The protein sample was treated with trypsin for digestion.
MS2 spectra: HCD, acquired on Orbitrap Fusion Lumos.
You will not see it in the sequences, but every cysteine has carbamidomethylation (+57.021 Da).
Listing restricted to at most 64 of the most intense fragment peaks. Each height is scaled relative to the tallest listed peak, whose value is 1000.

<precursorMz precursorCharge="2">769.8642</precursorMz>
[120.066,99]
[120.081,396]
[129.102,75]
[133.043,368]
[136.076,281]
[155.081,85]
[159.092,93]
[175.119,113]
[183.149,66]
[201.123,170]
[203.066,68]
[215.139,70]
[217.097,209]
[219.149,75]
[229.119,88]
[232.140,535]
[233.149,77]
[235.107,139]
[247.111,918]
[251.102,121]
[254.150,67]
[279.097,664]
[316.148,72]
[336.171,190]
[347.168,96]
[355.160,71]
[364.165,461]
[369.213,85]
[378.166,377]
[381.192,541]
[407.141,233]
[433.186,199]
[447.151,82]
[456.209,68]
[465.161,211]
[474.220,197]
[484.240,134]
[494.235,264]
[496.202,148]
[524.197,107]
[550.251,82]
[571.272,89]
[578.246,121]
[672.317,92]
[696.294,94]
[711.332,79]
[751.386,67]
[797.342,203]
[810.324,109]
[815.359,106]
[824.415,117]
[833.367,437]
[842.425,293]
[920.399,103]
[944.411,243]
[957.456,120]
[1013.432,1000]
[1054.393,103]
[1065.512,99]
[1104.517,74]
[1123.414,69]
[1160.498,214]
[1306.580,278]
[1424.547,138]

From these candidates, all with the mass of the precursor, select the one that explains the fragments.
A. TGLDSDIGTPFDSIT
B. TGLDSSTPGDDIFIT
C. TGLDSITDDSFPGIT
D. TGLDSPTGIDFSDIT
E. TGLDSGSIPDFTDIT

Option: D; peptide: TGLDSPTGIDFSDIT. How many b and y ions does each candidate match? 7 for A, 5 for B, 5 for C, 10 for D and 6 for E.

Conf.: near certain, 99%
Peak annotations:
120.066,y1
120.081,imm. F
215.139,y2-H2O
233.149,y2
254.150,b3-H2O
456.209,b5-H2O
474.220,b5
571.272,b6
672.317,b7
711.332,b8-H2O
824.415,b9-H2O
842.425,b9
957.456,b10
1065.512,y10
1104.517,b11
1306.580,b13